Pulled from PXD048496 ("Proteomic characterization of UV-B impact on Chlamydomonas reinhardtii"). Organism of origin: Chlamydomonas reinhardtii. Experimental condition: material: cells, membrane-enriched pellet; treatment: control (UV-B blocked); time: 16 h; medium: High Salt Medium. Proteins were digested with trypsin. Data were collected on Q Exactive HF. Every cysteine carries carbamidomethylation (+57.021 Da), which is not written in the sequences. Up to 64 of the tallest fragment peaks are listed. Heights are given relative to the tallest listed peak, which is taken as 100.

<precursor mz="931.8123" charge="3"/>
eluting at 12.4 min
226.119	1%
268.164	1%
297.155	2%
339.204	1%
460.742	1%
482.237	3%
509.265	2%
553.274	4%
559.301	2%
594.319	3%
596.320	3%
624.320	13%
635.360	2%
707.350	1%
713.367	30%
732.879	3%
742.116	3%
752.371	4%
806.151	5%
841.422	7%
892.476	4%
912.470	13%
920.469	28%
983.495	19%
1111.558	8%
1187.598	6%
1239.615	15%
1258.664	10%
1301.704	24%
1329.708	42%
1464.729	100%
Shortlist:
1) GGRNPAAPAQPVAAAPQQQAAQPQQAGGR [90%]
Mods: none | Matched intensity: 93% | From protein: ATP-dependent RNA helicase (CHLRE_16g661900v5, A0A2K3CTK9) | Position in protein: 615-643 | Species: Chlamydomonas reinhardtii | Measured neutral mass: 2792.415 Da
Explained peaks: QP internal = 226.119 | PVA internal = 268.164 | PAQ internal = 297.155 | PVAA internal = 339.204 | b10++ = 460.742 | PQQQ internal = 482.237 | b11++ = 509.265 | b6+ = 553.274 | b13++ = 594.319 | b7+ = 624.320 | y7+ = 713.367 | y14++ = 732.879 | y8+ = 841.422 | a10+ = 892.476 | y9+ = 912.470 | b10+ = 920.469 | y10+ = 983.495 | y11+ = 1111.558 | y12+ = 1239.615 | b14+ = 1258.664 | a15+ = 1301.704 | b15+ = 1329.708 | y14+ = 1464.729